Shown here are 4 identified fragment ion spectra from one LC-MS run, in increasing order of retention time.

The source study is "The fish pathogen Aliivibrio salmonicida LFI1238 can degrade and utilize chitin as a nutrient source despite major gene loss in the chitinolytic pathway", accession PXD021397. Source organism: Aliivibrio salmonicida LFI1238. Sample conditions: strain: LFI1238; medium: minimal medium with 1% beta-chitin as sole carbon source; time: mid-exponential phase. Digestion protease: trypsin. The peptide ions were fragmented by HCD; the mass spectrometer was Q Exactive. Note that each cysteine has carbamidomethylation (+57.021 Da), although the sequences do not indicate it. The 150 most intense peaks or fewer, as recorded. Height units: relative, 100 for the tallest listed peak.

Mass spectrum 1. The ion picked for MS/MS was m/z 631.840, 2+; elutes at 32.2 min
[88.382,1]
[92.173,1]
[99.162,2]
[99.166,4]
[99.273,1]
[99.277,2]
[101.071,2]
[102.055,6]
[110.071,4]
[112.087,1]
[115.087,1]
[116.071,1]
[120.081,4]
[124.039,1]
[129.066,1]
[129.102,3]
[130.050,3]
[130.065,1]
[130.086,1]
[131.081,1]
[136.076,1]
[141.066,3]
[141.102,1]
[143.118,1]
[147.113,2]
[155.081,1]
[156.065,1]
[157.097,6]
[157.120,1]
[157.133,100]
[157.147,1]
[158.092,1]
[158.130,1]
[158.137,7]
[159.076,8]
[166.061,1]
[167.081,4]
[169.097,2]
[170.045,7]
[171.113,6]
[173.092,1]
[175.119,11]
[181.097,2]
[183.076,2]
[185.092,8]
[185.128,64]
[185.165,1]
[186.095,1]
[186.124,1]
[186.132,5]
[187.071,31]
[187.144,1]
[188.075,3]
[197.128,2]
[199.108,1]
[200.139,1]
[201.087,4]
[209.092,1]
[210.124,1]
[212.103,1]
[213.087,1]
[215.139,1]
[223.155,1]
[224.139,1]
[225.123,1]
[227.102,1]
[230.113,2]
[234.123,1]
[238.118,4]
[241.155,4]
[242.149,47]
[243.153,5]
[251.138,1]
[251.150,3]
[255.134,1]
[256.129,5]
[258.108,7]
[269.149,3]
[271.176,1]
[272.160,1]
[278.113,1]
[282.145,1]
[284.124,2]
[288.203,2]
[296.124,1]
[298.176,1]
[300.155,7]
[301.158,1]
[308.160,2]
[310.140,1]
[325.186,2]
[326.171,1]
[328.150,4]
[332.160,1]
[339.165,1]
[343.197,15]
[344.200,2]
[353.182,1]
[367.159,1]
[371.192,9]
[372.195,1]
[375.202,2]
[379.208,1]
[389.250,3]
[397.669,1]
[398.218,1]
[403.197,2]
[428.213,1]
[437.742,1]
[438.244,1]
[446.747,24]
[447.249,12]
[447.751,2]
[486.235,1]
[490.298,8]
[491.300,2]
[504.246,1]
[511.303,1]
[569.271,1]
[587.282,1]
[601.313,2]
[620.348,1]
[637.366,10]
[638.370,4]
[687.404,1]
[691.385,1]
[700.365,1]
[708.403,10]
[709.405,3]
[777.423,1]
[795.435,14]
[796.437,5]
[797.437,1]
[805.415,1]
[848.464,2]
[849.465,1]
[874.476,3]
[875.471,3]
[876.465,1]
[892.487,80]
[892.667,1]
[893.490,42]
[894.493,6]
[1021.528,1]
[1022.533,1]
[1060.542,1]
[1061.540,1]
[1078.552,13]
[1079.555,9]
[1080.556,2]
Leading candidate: ALGEPSAFTTLR (firm)
PTMs: none
Explained intensity: 83%
Backbone bonds with an ion: 10 of 11
From protein: ATP phosphoribosyltransferase (hisG, B6EJ87)
Measured neutral mass: 1261.665 Da
Marked peaks: 175.119 is y1, 288.203 is y2, 389.250 is y3, 490.298 is y4, 637.366 is y5, 708.403 is y6, 795.435 is y7, 398.218 is y7(2+), 892.487 is y8, 446.747 is y8(2+), 1021.528 is y9, 1078.552 is y10, 185.128 is b2, 242.149 is b3, 371.192 is b4, 158.092 is y1-NH3, 271.176 is y2-NH3, 777.423 is y7-H2O, 874.476 is y8-H2O, 437.742 is y8-H2O(2+), 1060.542 is y10-H2O, 224.139 is b3-H2O, 353.182 is b4-H2O, 157.133 is a2, 343.197 is a4, 131.081 is internal-SA-CO, 141.066 is internal-SA-H2O, 143.118 is internal-LG-CO, 157.097 is internal-PS-CO, 159.076 is internal-SA, 167.081 is internal-PS-H2O, 171.113 is internal-LG, 185.092 is internal-PS, 187.071 is internal-GE, 187.144 is internal-TL-CO, 197.128 is internal-TL-H2O, 199.108 is internal-EP-CO, 209.092 is internal-EP-H2O, 215.139 is internal-TL, 227.102 is internal-EP, 238.118 is internal-PSA-H2O, 256.129 is internal-PSA, 282.145 is internal-LGE-H2O, 284.124 is internal-GEP, 300.155 is internal-LGE, 403.197 is internal-PSAF, 504.246 is internal-PSAFT, 102.055 is imm(E), 112.087 is imm(R-NH3), 120.081 is imm(F), 186.095 is internal-PS 13C, 188.075 is internal-GE 13C, 243.153 is b3 13C, 301.158 is internal-LGE 13C, 344.200 is a4 13C, 372.195 is b4 13C, 438.244 is y8-H2O(2+) 13C, 447.249 is y8(2+) 13C, 447.751 is y8(2+) 13C2, 491.300 is y4 13C, 638.370 is y5 13C, 709.405 is y6 13C, 796.437 is y7 13C, 797.437 is y7 13C2, 893.490 is y8 13C, 894.493 is y8 13C2, 1022.533 is y9 13C, 1061.540 is y10-H2O 13C, 1079.555 is y10 13C, 1080.556 is y10 13C2
Apparently also in the isolation window: LHQLQAIIDKHNPDVIGLQEIK (4+, m/z 631.36): 147.113 is y1, 251.150 is b2, 379.208 is b3, 620.348 is b5, 687.404 is y6, 691.385 is b6

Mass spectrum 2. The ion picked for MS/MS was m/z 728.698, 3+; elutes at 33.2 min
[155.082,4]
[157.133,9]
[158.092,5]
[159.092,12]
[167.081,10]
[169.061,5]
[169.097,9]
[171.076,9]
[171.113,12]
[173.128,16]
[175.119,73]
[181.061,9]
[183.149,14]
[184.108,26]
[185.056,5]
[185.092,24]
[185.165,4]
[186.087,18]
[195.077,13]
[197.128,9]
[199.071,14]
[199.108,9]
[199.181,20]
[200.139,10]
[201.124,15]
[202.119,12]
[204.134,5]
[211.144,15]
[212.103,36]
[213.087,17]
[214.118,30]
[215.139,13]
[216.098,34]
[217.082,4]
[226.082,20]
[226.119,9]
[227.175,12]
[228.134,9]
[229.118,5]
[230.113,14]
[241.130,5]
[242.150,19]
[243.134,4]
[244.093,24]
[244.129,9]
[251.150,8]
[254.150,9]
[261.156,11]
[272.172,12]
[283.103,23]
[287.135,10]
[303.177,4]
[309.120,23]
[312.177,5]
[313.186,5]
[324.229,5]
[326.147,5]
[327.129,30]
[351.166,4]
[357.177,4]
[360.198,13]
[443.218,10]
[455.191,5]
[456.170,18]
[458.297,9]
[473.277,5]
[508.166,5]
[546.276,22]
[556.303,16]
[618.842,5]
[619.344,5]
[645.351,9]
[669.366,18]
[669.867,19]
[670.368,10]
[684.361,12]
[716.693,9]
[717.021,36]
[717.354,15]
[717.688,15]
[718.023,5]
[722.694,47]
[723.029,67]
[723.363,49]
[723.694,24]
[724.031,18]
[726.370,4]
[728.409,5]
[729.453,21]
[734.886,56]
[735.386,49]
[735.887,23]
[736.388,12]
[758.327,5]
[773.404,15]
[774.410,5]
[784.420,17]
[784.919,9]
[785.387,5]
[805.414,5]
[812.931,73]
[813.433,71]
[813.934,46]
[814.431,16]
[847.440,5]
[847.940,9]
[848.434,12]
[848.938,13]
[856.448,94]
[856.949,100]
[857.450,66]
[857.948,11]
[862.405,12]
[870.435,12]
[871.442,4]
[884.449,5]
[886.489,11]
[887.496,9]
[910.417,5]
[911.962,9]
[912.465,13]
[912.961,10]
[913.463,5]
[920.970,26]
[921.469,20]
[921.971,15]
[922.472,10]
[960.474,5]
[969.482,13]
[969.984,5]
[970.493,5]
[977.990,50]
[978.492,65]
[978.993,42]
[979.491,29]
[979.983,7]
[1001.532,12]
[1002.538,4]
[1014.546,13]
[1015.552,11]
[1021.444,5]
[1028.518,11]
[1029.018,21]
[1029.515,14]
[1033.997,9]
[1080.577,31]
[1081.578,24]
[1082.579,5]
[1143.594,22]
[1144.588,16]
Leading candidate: QTNESGVMTRPIWQLMHR (firm)
PTMs: none
Explained intensity: 69%
Backbone bonds with an ion: 16 of 17
From protein: DegT/DnrJ/EryC1/StrS aminotransferase (VSAL_I0171, B6EPC8)
Measured neutral mass: 2183.072 Da
Marked peaks: 175.119 is y1, 312.177 is y2, 443.218 is y3, 556.303 is y4, 684.361 is y5, 870.435 is y6, 1080.577 is y8, 618.842 is y9(2+), 669.366 is y10(2+), 734.886 is y11(2+), 784.420 is y12(2+), 812.931 is y13(2+), 856.448 is y14(2+), 920.970 is y15(2+), 977.990 is y16(2+), 1028.518 is y17(2+), 230.113 is b2, 158.092 is y1-NH3, 726.370 is y11-NH3(2+), 847.440 is y14-H2O(2+), 847.940 is y14-NH3(2+), 911.962 is y15-H2O(2+), 969.482 is y16-NH3(2+), 212.103 is b2-H2O, 213.087 is b2-NH3, 326.147 is b3-H2O, 327.129 is b3-NH3, 455.191 is b4-H2O, 456.170 is b4-NH3, 202.119 is a2, 722.694 is precursor-H2O(3+), 723.029 is precursor-NH3(3+), 183.149 is internal-PI-CO, 199.071 is internal-ES-H2O, 211.144 is internal-PI, 216.098 is internal-TN, 217.082 is internal-ES, 226.082 is internal-NE-H2O, 226.119 is internal-SGV-H2O, 242.150 is internal-QL, 244.093 is internal-NE, 244.129 is internal-SGV, 159.092 is imm(W), 619.344 is y9(2+) 13C, 669.867 is y10(2+) 13C, 670.368 is y10(2+) 13C2, 723.363 is precursor-NH3(3+) 13C, 723.694 is precursor-NH3(3+) 13C2, 724.031 is precursor-NH3(3+) 13C3, 735.386 is y11(2+) 13C, 735.887 is y11(2+) 13C2, 736.388 is y11(2+) 13C3, 784.919 is y12(2+) 13C, 813.433 is y13(2+) 13C, 813.934 is y13(2+) 13C2, 814.431 is y13(2+) 13C3, 856.949 is y14(2+) 13C, 857.450 is y14(2+) 13C2, 857.948 is y14(2+) 13C3, 871.442 is y6 13C, 912.465 is y15-H2O(2+) 13C, 912.961 is y15-H2O(2+) 13C2, 913.463 is y15-H2O(2+) 13C3, 921.469 is y15(2+) 13C, 921.971 is y15(2+) 13C2, 922.472 is y15(2+) 13C3, 969.984 is y16-NH3(2+) 13C, 970.493 is y16-NH3(2+) 13C2, 978.492 is y16(2+) 13C, 978.993 is y16(2+) 13C2, 979.491 is y16(2+) 13C3, 1029.018 is y17(2+) 13C, 1029.515 is y17(2+) 13C2, 1081.578 is y8 13C, 1082.579 is y8 13C2

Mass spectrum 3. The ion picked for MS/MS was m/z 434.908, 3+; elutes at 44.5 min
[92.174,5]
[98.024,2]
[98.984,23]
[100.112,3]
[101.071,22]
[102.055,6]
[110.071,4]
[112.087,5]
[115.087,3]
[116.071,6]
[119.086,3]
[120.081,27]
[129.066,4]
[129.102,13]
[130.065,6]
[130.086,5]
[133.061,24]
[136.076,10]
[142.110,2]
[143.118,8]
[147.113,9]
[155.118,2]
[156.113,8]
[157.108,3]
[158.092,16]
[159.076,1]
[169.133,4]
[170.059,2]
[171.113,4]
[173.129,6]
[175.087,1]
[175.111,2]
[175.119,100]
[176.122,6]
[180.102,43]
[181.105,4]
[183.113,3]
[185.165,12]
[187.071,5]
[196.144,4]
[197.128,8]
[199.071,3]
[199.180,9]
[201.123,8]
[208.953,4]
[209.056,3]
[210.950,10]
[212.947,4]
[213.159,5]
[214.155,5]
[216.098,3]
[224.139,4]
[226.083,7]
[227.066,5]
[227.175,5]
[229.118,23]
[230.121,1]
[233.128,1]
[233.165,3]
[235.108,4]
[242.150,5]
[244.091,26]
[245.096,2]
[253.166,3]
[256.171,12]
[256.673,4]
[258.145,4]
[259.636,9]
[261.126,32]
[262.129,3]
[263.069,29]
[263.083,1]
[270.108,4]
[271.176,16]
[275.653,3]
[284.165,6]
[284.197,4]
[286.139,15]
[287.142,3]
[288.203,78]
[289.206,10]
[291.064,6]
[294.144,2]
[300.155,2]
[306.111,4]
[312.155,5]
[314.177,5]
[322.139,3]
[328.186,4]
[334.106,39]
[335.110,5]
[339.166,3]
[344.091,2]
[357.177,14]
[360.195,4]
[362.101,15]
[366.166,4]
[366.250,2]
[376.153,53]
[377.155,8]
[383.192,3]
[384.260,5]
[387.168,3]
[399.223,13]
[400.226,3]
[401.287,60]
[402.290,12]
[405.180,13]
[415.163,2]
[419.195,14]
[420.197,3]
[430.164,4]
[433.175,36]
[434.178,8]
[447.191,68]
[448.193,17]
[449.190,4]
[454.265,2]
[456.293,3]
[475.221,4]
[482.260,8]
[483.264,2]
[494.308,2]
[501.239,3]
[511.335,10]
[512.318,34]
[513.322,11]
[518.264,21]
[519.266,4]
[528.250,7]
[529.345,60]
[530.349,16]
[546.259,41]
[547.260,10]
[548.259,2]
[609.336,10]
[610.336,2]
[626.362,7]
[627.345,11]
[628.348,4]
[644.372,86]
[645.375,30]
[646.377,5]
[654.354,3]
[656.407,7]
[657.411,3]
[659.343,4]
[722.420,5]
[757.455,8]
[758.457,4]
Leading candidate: IM(+15.99)DAVIDQLLR (firm)
PTMs: oxidation on M2
Explained intensity: 74%
Backbone bonds with an ion: 9 of 10
From protein: HTH-type transcriptional regulator LuxT (luxT, B6ERN7)
Measured neutral mass: 1301.702 Da
Marked peaks: 175.119 is y1, 288.203 is y2, 401.287 is y3, 529.345 is y4, 644.372 is y5, 757.455 is y6, 261.126 is b2, 376.153 is b3, 447.191 is b4, 546.259 is b5, 659.343 is b6, 157.108 is y1-H2O, 158.092 is y1-NH3, 271.176 is y2-NH3, 384.260 is y3-NH3, 511.335 is y4-H2O, 512.318 is y4-NH3, 626.362 is y5-H2O, 627.345 is y5-NH3, 314.177 is y5-NH3(2+), 197.128 is b2-CH4SO, 312.155 is b3-CH4SO, 383.192 is b4-CH4SO, 482.260 is b5-CH4SO, 528.250 is b5-H2O, 233.128 is a2, 419.195 is a4, 518.264 is a5, 143.118 is internal-AV-CO, 159.076 is internal-DA-CO, 171.113 is internal-AV, 185.165 is internal-VI-CO, 187.071 is internal-DA, 199.180 is internal-LL-CO, 201.123 is internal-ID-CO, 213.159 is internal-VI, 214.155 is internal-QL-CO, 216.098 is internal-DQ-CO, 227.175 is internal-LL, 229.118 is internal-ID, 242.150 is internal-QL, 244.091 is internal-DQ, 263.069 is internal-M(+15.99)D, 284.197 is internal-AVI, 286.139 is internal-DAV, 328.186 is internal-VID, 334.106 is internal-M(+15.99)DA, 357.177 is internal-IDQ, 399.223 is internal-DAVI, 433.175 is internal-M(+15.99)DAV, 101.071 is imm(Q), 112.087 is imm(R-NH3), 176.122 is y1 13C, 230.121 is internal-ID 13C, 245.096 is internal-DQ 13C, 262.129 is b2 13C, 287.142 is internal-DAV 13C, 289.206 is y2 13C, 335.110 is internal-M(+15.99)DA 13C, 377.155 is b3 13C, 400.226 is internal-DAVI 13C, 402.290 is y3 13C, 420.197 is a4 13C, 434.178 is internal-M(+15.99)DAV 13C, 448.193 is b4 13C, 483.264 is b5-CH4SO 13C, 513.322 is y4-NH3 13C, 519.266 is a5 13C, 530.349 is y4 13C, 547.260 is b5 13C, 548.259 is b5 13C2, 628.348 is y5-NH3 13C, 645.375 is y5 13C, 646.377 is y5 13C2, 758.457 is y6 13C

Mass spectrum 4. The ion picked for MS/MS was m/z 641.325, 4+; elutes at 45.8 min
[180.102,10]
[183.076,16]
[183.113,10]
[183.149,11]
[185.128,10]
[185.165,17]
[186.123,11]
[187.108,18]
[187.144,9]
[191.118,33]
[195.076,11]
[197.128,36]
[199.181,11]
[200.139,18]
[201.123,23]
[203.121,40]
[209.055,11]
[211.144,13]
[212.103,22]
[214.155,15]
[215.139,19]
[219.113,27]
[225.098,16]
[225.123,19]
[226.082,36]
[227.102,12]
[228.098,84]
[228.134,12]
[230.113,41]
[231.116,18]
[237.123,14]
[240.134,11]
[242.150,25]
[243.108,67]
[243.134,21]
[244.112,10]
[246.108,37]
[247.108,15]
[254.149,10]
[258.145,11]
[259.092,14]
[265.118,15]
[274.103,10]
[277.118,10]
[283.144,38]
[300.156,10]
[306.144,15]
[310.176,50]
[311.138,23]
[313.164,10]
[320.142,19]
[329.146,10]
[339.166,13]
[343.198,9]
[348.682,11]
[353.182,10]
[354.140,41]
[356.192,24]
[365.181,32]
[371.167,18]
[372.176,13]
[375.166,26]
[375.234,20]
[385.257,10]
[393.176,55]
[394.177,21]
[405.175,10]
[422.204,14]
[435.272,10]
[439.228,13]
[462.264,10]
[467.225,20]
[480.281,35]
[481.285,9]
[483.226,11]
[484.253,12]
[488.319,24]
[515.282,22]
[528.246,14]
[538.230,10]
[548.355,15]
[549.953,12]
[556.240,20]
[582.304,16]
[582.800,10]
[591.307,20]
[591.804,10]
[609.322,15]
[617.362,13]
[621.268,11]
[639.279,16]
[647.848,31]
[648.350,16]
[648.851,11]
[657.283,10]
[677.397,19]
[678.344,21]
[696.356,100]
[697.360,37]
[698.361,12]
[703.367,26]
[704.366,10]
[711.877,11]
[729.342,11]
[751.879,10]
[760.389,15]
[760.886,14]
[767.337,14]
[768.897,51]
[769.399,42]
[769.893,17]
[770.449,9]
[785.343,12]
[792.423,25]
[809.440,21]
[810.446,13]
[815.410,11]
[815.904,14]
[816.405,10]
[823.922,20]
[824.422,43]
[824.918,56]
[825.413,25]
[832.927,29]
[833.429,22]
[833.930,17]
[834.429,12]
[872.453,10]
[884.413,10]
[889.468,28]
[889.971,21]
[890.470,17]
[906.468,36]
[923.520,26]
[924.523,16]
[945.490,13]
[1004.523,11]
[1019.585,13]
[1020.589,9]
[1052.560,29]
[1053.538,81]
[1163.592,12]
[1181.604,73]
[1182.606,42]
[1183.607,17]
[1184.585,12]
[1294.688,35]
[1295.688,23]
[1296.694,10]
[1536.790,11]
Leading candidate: SSAFYTQIQNQIEEVKSEGLYK (firm)
PTMs: none
Explained intensity: 62%
Backbone bonds with an ion: 16 of 21
From protein: 2-amino-3-ketobutyrate coenzyme A ligase (kbl, B6ESA3)
Measured neutral mass: 2561.271 Da
Marked peaks: 310.176 is y2, 480.281 is y4, 609.322 is y5, 696.356 is y6, 348.682 is y6(2+), 923.520 is y8, 462.264 is y8(2+), 1052.560 is y9, 1181.604 is y10, 591.307 is y10(2+), 1294.688 is y11, 647.848 is y11(2+), 711.877 is y12(2+), 1536.790 is y13, 768.897 is y13(2+), 832.927 is y14(2+), 889.468 is y15(2+), 246.108 is b3, 393.176 is b4, 556.240 is b5, 657.283 is b6, 785.343 is b7, 678.344 is y6-H2O, 1163.592 is y10-H2O, 582.304 is y10-H2O(2+), 703.367 is y12-NH3(2+), 760.389 is y13-NH3(2+), 823.922 is y14-H2O(2+), 228.098 is b3-H2O, 375.166 is b4-H2O, 538.230 is b5-H2O, 639.279 is b6-H2O, 767.337 is b7-H2O, 365.181 is a4, 528.246 is a5, 191.118 is internal-AF-CO, 212.103 is internal-TQ-H2O, 214.155 is internal-QI-CO, 215.139 is internal-IE-CO, 219.113 is internal-AF, 225.123 is internal-IE-H2O, 230.113 is internal-TQ, 237.123 is internal-YT-CO, 242.150 is internal-QI, 243.108 is internal-QN, 243.134 is internal-IE, 247.108 is internal-YT-H2O, 259.092 is internal-EE, 265.118 is internal-YT, 274.103 is internal-SEG, 283.144 is internal-FY-CO, 300.156 is internal-EGL, 306.144 is internal-SAF, 311.138 is internal-FY, 343.198 is internal-TQI, 356.192 is internal-IQN, 371.167 is internal-QNQ, 372.176 is internal-IEE, 483.226 is internal-AFYT, 484.253 is internal-QIQN, 244.112 is internal-QN 13C, 394.177 is b4 13C, 481.285 is y4 13C, 582.800 is y10-H2O(2+) 13C, 591.804 is y10(2+) 13C, 648.350 is y11(2+) 13C, 648.851 is y11(2+) 13C2, 697.360 is y6 13C, 698.361 is y6 13C2, 760.886 is y13-NH3(2+) 13C, 769.399 is y13(2+) 13C, 833.429 is y14(2+) 13C, 833.930 is y14(2+) 13C2, 834.429 is y14(2+) 13C3, 889.971 is y15(2+) 13C, 890.470 is y15(2+) 13C2, 924.523 is y8 13C, 1182.606 is y10 13C, 1183.607 is y10 13C2, 1295.688 is y11 13C, 1296.694 is y11 13C2